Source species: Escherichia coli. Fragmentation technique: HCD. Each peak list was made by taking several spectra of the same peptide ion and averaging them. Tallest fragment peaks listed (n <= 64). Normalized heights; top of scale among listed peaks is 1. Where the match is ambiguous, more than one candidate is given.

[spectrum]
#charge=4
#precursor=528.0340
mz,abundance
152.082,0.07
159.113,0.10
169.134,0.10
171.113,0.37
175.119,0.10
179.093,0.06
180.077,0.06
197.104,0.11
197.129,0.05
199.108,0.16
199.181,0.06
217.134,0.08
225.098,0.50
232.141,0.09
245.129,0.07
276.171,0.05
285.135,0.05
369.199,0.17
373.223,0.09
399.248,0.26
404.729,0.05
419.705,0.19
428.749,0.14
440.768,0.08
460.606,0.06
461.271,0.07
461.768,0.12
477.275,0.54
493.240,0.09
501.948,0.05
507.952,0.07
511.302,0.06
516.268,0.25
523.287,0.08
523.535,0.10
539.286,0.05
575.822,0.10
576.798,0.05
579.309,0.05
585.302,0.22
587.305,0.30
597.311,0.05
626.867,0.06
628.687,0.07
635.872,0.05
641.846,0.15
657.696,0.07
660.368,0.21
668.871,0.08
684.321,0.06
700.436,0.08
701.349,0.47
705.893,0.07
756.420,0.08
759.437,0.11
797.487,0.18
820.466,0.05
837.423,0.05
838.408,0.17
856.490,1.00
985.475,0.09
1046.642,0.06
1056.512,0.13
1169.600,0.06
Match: HSPFKTKIIAFHN(+0.98)AFHGR, probability 90%
Molecular formula: C99H145N29O23
Theoretical neutral mass: 2108.1068 Da
Cleavages seen: 8 of 17
Fragment ions: 175.119 is y1, 232.141 is y2, 369.199 is y3, 516.268 is y4, 587.305 is y5, 225.098 is b2, 597.311 is b5, 635.872 is b11++, 579.309 is b5-H2O, 404.729 is b7-H2O++, 461.271 is b8-H2O++, 626.867 is b11-H2O++, 197.104 is a2, 523.535 is parent-H2O++++, 373.223 is PFK internal